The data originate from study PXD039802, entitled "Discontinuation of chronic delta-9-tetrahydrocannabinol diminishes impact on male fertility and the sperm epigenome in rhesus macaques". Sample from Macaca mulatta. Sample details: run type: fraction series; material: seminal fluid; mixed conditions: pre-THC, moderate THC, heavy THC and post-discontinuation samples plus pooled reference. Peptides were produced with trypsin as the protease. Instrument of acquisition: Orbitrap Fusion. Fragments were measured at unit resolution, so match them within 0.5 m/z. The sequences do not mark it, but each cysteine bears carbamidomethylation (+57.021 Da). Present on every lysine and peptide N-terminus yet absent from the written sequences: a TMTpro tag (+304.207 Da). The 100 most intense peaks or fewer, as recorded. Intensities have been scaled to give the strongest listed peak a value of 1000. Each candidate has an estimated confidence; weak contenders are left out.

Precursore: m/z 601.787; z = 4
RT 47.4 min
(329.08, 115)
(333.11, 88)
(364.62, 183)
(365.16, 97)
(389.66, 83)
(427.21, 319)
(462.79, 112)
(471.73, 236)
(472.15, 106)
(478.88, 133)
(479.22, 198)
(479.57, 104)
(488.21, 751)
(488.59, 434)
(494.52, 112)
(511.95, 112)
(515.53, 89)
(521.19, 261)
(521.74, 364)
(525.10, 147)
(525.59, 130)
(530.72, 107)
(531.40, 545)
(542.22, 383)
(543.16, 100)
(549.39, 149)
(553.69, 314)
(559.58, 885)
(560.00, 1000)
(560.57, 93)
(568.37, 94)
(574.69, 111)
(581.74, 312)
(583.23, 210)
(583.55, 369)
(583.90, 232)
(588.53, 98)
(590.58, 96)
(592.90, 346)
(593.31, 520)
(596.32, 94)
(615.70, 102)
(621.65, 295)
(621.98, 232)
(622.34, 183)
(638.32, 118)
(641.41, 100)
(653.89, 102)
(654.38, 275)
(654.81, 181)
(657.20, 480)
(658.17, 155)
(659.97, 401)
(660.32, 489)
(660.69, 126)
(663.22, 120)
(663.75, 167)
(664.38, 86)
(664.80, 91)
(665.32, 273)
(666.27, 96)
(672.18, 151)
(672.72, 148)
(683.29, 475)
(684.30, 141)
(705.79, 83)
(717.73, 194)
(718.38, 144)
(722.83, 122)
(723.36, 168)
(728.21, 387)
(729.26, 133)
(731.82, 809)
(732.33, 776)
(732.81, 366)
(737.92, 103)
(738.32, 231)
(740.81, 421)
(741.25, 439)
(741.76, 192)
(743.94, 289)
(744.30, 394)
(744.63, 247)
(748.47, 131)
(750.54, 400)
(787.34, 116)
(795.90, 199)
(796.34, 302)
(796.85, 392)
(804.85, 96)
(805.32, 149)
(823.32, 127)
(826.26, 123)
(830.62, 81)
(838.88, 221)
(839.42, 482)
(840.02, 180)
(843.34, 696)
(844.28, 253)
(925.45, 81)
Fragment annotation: 427.21 = y3 +HDR, 542.22 = y4 +D, 657.20 = y5 +N[Deamidated], 728.21 = y6 +A, 843.34 = y7 +D, 741.25 = y12²⁺, 804.85 = y13²⁺ +Q, 596.32 = b3 +GSF, 683.29 = b4 +S, 796.34 = b5 +I, 581.74 = b8²⁺ +QHT, 731.82 = b10²⁺ +YH, 839.42 = b12²⁺ +VD, 583.55 = b13³⁺ +A, 543.16 = y4 isotope, 658.17 = y5 isotope, 684.30 = b4 isotope, 729.26 = y6 isotope, 844.28 = y7 isotope
Assignment: GSFSIQHTYHVDAN[Deamidated]DHDR - 98%
PTMs: deamidation on N14
Theoretical neutral mass: 2403.1164 Da
Bonds covered: 11 of 17
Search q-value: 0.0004
Measured neutral mass: 2403.119 Da